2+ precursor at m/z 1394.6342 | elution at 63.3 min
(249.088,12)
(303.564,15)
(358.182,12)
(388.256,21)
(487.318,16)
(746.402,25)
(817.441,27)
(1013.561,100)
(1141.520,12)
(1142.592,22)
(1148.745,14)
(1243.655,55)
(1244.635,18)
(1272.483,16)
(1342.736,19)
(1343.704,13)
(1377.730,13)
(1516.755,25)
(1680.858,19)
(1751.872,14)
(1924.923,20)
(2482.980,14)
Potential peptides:
1) M[+15.9949]TEEPLM[+15.9949]C[+71.0371]AYC[+71.0371]VTEPVAGSDVAGIK - good, 90%
PTMs: oxidation on M1, oxidation on M7, propionamide on C8 and propionamide on C11
Chemical formula: C117H190N28O42S4
Theoretical neutral mass: 2787.2475 Da
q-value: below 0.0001
Protein match: Medium-chain specific acyl-CoA dehydrogenase, mitochondrial (ACADM, Q3SZB4)
Protein positions: 149-173
Organism: Bos taurus
Residues the ladder does not order: M1-T2, E3-M7, C8-Y10, P15-V16, G18-D20, A22-K25
Assigned peaks:
(249.088,12) (b2)
(303.564,15) (none)
(358.182,12) (internal-PLM[+15.9949])
(388.256,21) (y4)
(487.318,16) (y5)
(746.402,25) (y8)
(817.441,27) (y9)
(1013.561,100) (y11)
(1141.520,12) (none)
(1142.592,22) (y12)
(1148.745,14) (none)
(1243.655,55) (y13)
(1244.635,18) (none)
(1272.483,16) (b10)
(1342.736,19) (y14)
(1343.704,13) (none)
(1377.730,13) (none)
(1516.755,25) (y15)
(1680.858,19) (none)
(1751.872,14) (none)
(1924.923,20) (y18)
(2482.980,14) (none)

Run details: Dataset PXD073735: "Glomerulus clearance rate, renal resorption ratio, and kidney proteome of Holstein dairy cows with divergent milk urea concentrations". Biological source: Bos taurus. Kidney cortex and medulla powder was lysed, separated by SDS-PAGE, and each lane cut into 10 slices for in-gel trypsin digestion. Peptides were run on EASY-nLC 1200 C18 nanoLC with a Q Exactive HF Orbitrap; slice data merged per animal. Sample conditions: strain: German Holstein; material: kidney cortex and medulla; medium: total mixed ration, 15% crude protein. The proteins had been digested by trypsin. The instrument was Q Exactive HF.